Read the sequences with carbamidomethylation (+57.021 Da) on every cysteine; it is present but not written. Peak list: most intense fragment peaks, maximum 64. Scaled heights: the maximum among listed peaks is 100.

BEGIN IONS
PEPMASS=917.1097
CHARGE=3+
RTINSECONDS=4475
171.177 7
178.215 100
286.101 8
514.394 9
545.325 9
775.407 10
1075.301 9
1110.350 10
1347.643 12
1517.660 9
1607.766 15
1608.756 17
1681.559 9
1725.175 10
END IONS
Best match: VYGAAIQFYEPYSEENLTEK(+114.04)QR (0.60)
Measured neutral mass: 2748.307 Da
Peak identities: 1608.756 = y12 13C, 1607.766 = y12, 1347.643 = y10, 775.407 = y5, 545.325 = y3

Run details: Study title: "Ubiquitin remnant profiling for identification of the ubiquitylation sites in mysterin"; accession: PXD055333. The sample derives from Homo sapiens. The sample: strain: HEK293T; material: cells; genotype: mysterin RZ finger mutant (H4509A) overexpression; extract: K-ε-GG ubiquitin remnant peptide enrichment. Peptides were generated by digestion with trypsin. Instrument: Orbitrap Fusion Lumos (fragmentation by HCD).